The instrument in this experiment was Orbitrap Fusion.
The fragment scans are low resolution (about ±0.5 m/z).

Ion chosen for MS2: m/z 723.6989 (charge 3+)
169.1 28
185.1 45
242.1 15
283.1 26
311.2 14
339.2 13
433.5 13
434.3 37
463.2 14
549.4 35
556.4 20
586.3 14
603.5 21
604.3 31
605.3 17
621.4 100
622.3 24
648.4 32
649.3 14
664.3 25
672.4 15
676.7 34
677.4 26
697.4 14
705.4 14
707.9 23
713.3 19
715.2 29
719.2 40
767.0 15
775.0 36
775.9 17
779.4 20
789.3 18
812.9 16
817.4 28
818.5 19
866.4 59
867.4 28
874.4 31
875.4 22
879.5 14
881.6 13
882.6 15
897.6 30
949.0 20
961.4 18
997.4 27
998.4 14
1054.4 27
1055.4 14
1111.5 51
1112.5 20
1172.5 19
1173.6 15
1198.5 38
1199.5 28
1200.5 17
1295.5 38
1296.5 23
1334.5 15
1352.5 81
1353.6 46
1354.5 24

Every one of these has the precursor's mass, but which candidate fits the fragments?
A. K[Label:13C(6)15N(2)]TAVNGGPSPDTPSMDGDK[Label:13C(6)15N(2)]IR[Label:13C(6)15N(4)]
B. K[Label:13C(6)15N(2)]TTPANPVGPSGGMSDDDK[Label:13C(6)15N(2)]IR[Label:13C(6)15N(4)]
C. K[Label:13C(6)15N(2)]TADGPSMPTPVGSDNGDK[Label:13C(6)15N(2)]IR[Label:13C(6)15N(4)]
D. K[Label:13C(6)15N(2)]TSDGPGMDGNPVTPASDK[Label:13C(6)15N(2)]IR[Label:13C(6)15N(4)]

Option B, K[Label:13C(6)15N(2)]TTPANPVGPSGGMSDDDK[Label:13C(6)15N(2)]IR[Label:13C(6)15N(4)].

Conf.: secure, 99%
Fragment annotation: 185.1: y1 | 311.2: a3 or b6^2 | 339.2: b3 | 434.3: y3 | 549.4: y4 or b12-18^2 | 556.4: y10^2 | 621.4: b6 | 622.3: b6 13C | 648.4: y12^2 | 664.3: y5 | 676.7: y13^2 | 775.0: y15^2 | 779.4: y6 | 817.4: b8 | 866.4: y7 | 874.4: b9 | 875.4: b9 13C | 997.4: y8 | 998.4: y8 13C | 1054.4: y9 | 1055.4: y9 13C | 1111.5: y10 | 1112.5: y10 13C | 1172.5: b13 | 1173.6: b13 13C | 1198.5: y11 | 1199.5: y11 13C | 1295.5: y12 | 1296.5: y12 13C | 1334.5: y13-18 | 1352.5: y13 | 1353.6: y13 13C